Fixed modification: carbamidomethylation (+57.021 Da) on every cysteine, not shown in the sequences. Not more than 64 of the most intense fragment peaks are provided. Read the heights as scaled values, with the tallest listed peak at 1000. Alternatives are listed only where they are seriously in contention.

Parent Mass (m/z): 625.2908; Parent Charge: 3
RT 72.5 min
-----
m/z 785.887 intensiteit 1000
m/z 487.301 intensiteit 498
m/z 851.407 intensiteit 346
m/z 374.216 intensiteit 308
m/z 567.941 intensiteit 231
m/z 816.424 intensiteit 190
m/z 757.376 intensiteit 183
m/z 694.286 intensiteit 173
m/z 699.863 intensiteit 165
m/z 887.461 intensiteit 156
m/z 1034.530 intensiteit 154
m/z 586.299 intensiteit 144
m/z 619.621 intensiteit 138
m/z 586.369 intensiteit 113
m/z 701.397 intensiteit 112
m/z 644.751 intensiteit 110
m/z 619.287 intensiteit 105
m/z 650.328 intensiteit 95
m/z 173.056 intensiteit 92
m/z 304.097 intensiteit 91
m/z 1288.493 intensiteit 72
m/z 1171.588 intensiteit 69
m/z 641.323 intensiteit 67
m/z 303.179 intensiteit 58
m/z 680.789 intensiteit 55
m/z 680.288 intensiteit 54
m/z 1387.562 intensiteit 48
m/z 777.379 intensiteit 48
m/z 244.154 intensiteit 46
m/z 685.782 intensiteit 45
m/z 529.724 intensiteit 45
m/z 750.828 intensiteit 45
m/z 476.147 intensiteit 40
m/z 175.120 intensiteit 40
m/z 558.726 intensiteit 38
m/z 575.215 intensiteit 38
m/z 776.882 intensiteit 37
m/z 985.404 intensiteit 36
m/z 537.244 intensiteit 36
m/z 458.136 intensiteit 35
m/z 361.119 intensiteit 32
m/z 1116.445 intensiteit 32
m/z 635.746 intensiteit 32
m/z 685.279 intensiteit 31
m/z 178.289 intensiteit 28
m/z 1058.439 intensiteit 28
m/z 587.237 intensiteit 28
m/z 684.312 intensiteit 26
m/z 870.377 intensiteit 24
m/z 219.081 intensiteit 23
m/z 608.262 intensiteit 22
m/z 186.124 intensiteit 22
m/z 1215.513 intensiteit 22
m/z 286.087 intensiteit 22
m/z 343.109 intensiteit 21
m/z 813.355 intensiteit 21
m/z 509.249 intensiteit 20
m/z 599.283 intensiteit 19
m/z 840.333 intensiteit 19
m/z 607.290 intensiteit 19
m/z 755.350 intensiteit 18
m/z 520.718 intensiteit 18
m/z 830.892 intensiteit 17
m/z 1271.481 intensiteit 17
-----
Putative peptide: GDMGDVQHFADDVIAQR 0.99
Mods: none | Precursor mass error: +4.3 ppm | Cleavages seen: 15 of 16 | Source protein: Nickel-responsive regulator (nikR, P0A6Z8) | Observed mass: 1872.851 Da | Order taken from the database: G1-D2
Assignments: 173.056 = b(2)+ | 175.120 = y(1)+ | 244.154 = y(4)++ | 286.087 = b(3)-H2O+ | 303.179 = y(2)+ | 304.097 = b(3)+ | 343.109 = b(4)-H2O+ | 361.119 = b(4)+ | 374.216 = y(3)+ | 458.136 = b(5)-H2O+ | 476.147 = b(5)+ | 487.301 = y(4)+ | 520.718 = b(10)-H2O++ | 529.724 = b(10)++ | 567.941 = y(15)+++ | 575.215 = b(6)+ | 586.299 = y(10)++ | 586.369 = y(5)+ | 587.237 = b(11)++ | 619.287 = prec-H2O+++ | 619.621 = prec-NH3+++ | 635.746 = b(12)-H2O++ | 641.323 = y(11)-H2O++ | 644.751 = b(12)++ | 650.328 = y(11)++ | 685.279 = b(13)-H2O++ | 685.782 = b(13)-H2O++ isotope | 694.286 = b(13)++ | 699.863 = y(12)++ | 701.397 = y(6)+ | 750.828 = b(14)++ | 757.376 = y(13)++ | 776.882 = y(14)-H2O++ | 777.379 = y(14)-NH3++ | 785.887 = y(14)++ | 816.424 = y(7)+ | 840.333 = b(8)+ | 851.407 = y(15)++ | 887.461 = y(8)+ | 1034.530 = y(9)+ | 1058.439 = b(10)+ | 1171.588 = y(10)+ | 1288.493 = b(12)+ | 1387.562 = b(13)+

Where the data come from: In terms of species, the sample is from Escherichia coli. Conditions of this sample: fraction: peptide SEC fraction 10. The proteins were cleaved with trypsin. Spectra from Orbitrap Fusion Lumos, fragmentation method HCD.